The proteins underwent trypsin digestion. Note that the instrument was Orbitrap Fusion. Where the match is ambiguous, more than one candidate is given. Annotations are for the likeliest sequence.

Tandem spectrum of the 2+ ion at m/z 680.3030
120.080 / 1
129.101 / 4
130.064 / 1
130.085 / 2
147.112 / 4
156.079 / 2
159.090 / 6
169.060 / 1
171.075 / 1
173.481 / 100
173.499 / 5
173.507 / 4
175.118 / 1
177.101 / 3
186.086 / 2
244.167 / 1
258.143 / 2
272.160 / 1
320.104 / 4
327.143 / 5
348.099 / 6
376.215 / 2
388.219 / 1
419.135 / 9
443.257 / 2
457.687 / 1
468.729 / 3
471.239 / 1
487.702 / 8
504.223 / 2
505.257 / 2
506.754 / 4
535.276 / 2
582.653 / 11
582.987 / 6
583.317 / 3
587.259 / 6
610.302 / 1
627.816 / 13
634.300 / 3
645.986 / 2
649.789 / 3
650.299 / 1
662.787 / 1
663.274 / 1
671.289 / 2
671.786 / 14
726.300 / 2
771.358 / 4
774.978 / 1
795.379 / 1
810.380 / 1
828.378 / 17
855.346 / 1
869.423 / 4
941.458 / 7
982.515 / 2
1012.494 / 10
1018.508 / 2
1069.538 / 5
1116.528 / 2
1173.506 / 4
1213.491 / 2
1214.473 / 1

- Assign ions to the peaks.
  y1 147.112
y3 376.215
y4 505.257
y5 634.300
y6 771.358
y7 828.378
y8 941.458
y8++ 471.239
y9 1012.494
y9++ 506.754
y10 1173.506
y10++ 587.259
b2 348.099
b3 419.135
b6 726.300
b7 855.346
b10 1213.491
y1-H2O 129.101
y1-NH3 130.085
y2-NH3 258.143
y7-H2O 810.380
a2 320.104
parent-H2O++ 671.289
parent-NH3++ 671.786
W immonium 159.090

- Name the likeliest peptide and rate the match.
    WC[Carboxymethyl]AIGHEETQK (confidence 0.99)

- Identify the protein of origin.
  Serotransferrin (TF, P09571), residues 348 to 358; number of other genes with the same peptide: 30.

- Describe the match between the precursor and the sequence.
  The theoretical m/z is 680.3035, which gives an error of -0.8 ppm.

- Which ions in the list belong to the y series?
  y1, y3, y4, y5, y6, y7, y8, y9 and y10.